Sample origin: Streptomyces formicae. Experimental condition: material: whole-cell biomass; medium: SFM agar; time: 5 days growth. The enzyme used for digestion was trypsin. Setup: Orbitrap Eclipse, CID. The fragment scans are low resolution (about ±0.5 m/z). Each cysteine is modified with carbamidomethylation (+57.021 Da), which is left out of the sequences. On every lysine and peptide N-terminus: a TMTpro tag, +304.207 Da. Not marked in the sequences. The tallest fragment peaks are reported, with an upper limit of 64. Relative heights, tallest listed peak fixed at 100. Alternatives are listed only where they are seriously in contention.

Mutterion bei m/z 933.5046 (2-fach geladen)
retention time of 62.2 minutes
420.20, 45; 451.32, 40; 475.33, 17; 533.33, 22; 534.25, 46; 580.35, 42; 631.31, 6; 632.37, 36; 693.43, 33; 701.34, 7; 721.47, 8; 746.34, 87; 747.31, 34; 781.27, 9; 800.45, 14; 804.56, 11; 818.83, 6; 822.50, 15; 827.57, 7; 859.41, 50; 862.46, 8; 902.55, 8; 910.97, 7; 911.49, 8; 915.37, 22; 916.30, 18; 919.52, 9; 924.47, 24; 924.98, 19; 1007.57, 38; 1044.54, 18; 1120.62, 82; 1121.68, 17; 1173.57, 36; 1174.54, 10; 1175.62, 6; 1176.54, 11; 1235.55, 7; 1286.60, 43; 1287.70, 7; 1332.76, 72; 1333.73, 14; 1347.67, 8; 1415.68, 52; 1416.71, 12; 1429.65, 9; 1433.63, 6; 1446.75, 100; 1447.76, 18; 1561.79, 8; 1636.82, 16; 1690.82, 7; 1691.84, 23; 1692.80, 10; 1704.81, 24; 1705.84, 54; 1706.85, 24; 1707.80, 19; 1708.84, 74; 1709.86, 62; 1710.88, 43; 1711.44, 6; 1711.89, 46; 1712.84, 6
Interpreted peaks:
  451.32 y1 +K
  580.35 y2 +E
  693.43 y3 +I
  822.50 y4 +E
  1007.57 y6 +AN
  1120.62 y7 +L
  1235.55 y8 +D
  1332.76 y9 +P
  1446.75 y10 +N
  420.20 b1 +D
  534.25 b2 +N
  631.31 b3 +P
  746.34 b4 +D
  859.41 b5 +L
  1044.54 b7 +AN
  1173.57 b8 +E
  1286.60 b9 +I
  1415.68 b10 +E
  804.56 y4-H2O
  919.52 y5-NH3
  1429.65 y10-NH3
  902.55 a6
  924.47 parent-H2O^2+
  747.31 b4 isotope
  1121.68 y7 isotope
  1174.54 b8 isotope
  1287.70 b9 isotope
  1333.73 y9 isotope
  1416.71 b10 isotope
  1447.76 y10 isotope
Proposed peptide: DNPDLANEIEK
Estimated probability: 99%
Modified residues: only the fixed ones
Formula: C68[13C]14H134N16[15N]4O28
Calculated monoisotopic mass: 1865.0028 Da
Matched intensity: 60%
Bond coverage: 9 of 10
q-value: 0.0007
Protein match: Protein RecA (recA, A0ABY3WGF8)
Taxon: Streptomyces formicae
Neutral mass: 1864.995 Da